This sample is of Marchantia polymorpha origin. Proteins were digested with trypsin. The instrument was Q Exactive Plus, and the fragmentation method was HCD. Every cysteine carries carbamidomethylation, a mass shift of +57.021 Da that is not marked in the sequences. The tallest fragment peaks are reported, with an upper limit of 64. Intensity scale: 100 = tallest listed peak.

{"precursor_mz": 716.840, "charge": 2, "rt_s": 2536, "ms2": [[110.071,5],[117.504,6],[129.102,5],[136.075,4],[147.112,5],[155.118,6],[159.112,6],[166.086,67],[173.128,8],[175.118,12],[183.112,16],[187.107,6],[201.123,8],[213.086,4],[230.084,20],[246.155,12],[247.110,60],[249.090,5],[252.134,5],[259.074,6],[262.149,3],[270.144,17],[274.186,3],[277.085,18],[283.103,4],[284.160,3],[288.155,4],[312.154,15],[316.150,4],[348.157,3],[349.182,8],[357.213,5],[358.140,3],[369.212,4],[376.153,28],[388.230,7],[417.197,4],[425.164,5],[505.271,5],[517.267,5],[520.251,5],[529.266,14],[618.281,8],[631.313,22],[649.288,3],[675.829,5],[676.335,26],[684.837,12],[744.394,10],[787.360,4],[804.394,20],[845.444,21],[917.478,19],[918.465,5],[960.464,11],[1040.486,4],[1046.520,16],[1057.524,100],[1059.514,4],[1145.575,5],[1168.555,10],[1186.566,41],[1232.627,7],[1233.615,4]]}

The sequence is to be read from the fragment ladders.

Charge 2+ and m/z 716.840 put the neutral mass of the precursor at 1431.665 Da.

y ions: C-terminus first, starting mass water plus a proton (19.018):
y1 175.118: +156.100 = R
y2 274.186: +99.068 = V
y3 388.230: +114.044 = N
y4 517.267: +129.037 = E
y5 631.313: +114.046 = N
y6 744.394: +113.081 = L/I
y7 845.444: +101.050 = T
y8 960.464: +115.020 = D
y9 1057.524: +97.060 = P
y10 1186.566: +129.042 = E
The gap from the last y ion to the whole peptide (MH+) is 246.11, which corresponds to a gap that could be M(+15.99) + V

b series, read from the N-terminus, beginning at a proton (1.007):
b2 247.110: +246.103 = a gap that could be M(+15.99) + V
b3 376.153: +129.043 = E

What the steps support is [246.103 Da]EPDTLNENVR; they leave the rest open. L stands for leucine or isoleucine, which have the same mass.

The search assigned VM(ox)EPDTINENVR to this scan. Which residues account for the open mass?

Gap 246.103 -> VM(ox) (246.104)
Total: 1431.666 Da calculated, 1431.665 Da from the precursor.

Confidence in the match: high, 99%
Ions assigned:
175.12	y1
183.11	b2-CH4SO
213.09	PD internal
247.11	b2
249.09	M(ox)E-CO internal
259.07	M(ox)E-H2O internal
274.19	y2
277.09	M(ox)E internal
312.15	b3-CH4SO
348.16	a3
358.14	b3-H2O
376.15	b3
388.23	y3
517.27	y4
529.27	y9++
631.31	y5
684.84	precursor-CH4SO++
744.39	y6
845.44	y7
960.46	y8
1057.52	y9
1168.56	y10-H2O
1186.57	y10